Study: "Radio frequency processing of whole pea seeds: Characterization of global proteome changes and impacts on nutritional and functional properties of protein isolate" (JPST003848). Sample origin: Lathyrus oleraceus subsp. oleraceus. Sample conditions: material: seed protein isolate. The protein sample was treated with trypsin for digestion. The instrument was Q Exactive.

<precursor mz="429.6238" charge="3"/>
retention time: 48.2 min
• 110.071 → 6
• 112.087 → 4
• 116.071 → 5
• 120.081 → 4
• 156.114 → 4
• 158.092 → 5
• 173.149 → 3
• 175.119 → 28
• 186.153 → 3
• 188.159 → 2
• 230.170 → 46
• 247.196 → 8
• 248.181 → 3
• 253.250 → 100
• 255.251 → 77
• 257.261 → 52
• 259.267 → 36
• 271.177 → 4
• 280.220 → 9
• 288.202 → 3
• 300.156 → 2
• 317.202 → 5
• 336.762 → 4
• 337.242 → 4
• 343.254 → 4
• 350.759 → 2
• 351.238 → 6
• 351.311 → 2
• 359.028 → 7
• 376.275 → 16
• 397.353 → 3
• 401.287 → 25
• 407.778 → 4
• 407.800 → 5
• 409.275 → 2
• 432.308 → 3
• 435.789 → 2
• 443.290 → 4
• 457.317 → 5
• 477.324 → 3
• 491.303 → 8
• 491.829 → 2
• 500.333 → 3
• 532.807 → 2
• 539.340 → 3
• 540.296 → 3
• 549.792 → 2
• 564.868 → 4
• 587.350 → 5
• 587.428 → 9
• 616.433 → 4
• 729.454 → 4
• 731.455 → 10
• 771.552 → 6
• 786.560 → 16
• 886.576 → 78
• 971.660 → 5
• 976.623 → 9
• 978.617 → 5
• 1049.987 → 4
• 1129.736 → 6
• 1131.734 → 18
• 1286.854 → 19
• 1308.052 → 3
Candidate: [+229.1629]-K[+229.1629]LADLLR (confidence 70%); [+229.1629]-K[+229.1629]IADLLR (confidence 30%)
Precursor neutral mass: 1285.850 Da
Matched peaks for the first candidate: 112.087 is Imm-R-NH3 | 158.092 is y1-NH3+ | 175.119 is y1+ | 230.170 is whole tag | 271.177 is y2-NH3+ | 288.202 is y2+ | 300.156 is LAD internal | 350.759 is b2++ | 401.287 is y3+ | 500.333 is b5++ | 587.350 is y5+ | 587.428 is b1+ | 771.552 is b3+ | 886.576 is b4+ | 1286.854 is p+